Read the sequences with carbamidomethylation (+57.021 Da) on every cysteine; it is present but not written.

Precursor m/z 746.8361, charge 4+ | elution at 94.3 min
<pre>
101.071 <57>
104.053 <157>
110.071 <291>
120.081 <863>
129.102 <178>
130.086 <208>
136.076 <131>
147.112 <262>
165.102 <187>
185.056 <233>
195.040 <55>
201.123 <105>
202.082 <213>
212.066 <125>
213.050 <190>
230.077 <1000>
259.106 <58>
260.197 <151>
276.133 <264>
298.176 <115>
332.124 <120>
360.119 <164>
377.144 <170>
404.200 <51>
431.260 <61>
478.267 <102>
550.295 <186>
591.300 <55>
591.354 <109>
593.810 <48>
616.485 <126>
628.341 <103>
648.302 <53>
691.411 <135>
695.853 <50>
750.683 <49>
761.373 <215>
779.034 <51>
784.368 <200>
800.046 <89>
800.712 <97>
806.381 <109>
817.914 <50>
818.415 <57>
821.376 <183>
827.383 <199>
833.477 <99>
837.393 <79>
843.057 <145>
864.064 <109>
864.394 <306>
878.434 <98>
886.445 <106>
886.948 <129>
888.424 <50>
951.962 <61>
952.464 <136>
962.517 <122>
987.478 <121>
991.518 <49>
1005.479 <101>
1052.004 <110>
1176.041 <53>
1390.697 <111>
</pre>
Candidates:
1. DNFQETM[Oxidation]EAMHIMGFSHEEILSMLK, 99%
Modified residues: oxidation on M7
Monoisotopic mass: 2983.3224 Da
Share of listed intensity explained: 71%
Cleavages seen: 20 of 24
Protein's organism: Mus musculus
Residues the ladder does not order: D1-N2, G14-F15, E19-I20, S22-M23
Peak annotations:
| m/z | ion |
|---|---|
| 230.08 | b2 |
| 120.08 | imm(F) |
| 110.07 | imm(H) |
| 276.13 | int FQ |
| 147.11 | y1 |
| 761.37 | y13^2 |
| 202.08 | a2 |
| 130.09 | y1-NH3 |
| 784.37 | y20^3 |
| 827.38 | y21^3 |
| 213.05 | b2-NH3 |
| 550.30 | y9^2 |
| 129.10 | y1-H2O |
| 377.14 | b3 |
| 360.12 | b3-NH3 |
| 104.05 | imm(M) |
| 260.20 | y2 |
| 952.46 | y16^2 iso1 |
| 886.95 | y15^2 iso1 |
| 212.07 | b2-H2O |
| 962.52 | y8 |
| 987.48 | y17^2 |
| 332.12 | int EAM |
| 1390.70 | y12 |
| 1052.00 | y18^2 |
| 591.35 | y5 |
| 886.45 | y15^2 |
| 201.12 | int LS |
| 478.27 | y4 |
| 833.48 | y7 |
| 951.96 | y16^2 |
| 818.42 | y14^2 iso1 |
| 101.07 | imm(Q) |
| 591.30 | y15^3 |
| 1176.04 | y20^2 |
| 817.91 | y14^2 |
| 695.85 | y12^2 |
| 750.68 | y19^3 |
| 593.81 | y10^2 |

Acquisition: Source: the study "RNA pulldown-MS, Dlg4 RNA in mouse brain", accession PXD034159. The material is from Mus musculus. Protein cleavage by trypsin. The peptides were measured on Q Exactive HF.